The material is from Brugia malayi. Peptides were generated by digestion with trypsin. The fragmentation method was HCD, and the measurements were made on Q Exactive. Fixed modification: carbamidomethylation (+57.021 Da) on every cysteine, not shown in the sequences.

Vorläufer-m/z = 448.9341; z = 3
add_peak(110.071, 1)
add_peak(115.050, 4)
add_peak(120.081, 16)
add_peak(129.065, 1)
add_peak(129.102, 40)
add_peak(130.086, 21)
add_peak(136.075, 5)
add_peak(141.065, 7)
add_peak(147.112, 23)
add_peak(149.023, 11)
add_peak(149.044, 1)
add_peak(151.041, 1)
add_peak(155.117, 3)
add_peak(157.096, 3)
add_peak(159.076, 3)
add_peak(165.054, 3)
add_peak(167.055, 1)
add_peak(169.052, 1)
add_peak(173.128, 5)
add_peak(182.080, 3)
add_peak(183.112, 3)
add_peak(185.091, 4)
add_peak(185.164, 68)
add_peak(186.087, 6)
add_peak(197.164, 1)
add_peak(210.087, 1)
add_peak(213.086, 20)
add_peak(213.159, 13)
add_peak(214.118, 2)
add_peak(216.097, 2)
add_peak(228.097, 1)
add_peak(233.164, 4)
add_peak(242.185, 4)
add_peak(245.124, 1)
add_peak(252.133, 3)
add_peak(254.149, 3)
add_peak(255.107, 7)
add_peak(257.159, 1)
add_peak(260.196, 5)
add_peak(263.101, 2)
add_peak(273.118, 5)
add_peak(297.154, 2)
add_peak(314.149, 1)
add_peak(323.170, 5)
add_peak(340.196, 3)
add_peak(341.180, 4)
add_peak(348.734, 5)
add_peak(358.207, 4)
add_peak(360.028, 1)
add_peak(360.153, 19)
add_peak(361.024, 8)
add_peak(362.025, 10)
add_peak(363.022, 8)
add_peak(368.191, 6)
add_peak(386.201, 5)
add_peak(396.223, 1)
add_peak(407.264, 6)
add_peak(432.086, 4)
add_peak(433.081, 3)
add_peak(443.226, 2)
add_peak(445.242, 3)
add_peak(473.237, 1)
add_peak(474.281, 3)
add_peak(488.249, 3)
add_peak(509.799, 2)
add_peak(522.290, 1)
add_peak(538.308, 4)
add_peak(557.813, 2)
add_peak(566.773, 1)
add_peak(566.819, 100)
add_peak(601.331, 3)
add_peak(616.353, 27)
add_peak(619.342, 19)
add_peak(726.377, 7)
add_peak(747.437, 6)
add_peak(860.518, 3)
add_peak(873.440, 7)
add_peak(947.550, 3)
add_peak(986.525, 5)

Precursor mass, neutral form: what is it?
The m/z less the proton mass (1.00728), all multiplied by 3, is 1343.780 Da.

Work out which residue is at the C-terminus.
Lysine, written K.

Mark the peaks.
[(566.819, "y11(2+)"), (185.164, "a2"), (129.102, "y1-18"), (616.353, "y12(2+)"), (147.112, "y1"), (130.086, "y1-17"), (213.086, "PD internal"), (619.342, "y5"), (360.153, "PDF internal"), (120.081, "imm F"), (213.159, "b2"), (141.065, "AS-18 internal"), (407.264, "y3"), (747.437, "y6"), (186.087, "GGA internal"), (273.118, "GGAS internal"), (260.196, "y2"), (185.091, "PD-28 internal"), (115.050, "GG internal"), (242.185, "a3"), (538.308, "y10(2+)"), (341.180, "KPD internal"), (860.518, "y7"), (488.249, "KPDF internal"), (601.331, "y5-18"), (157.096, "VG internal"), (947.550, "y8"), (474.281, "y8(2+)"), (159.076, "AS internal"), (263.101, "DF internal"), (216.097, "GAS internal"), (214.118, "VGG internal"), (509.799, "y9(2+)"), (557.813, "y11-18(2+)"), (473.237, "PDFI internal"), (129.065, "GA internal"), (522.290, "y4")]

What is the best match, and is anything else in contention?
1. LVGGASLKPDFIK: high

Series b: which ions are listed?
b2.

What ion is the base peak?
It is y11(2+) at m/z 566.819: the last 11 residues (GGASLKPDFIK), charge 2+.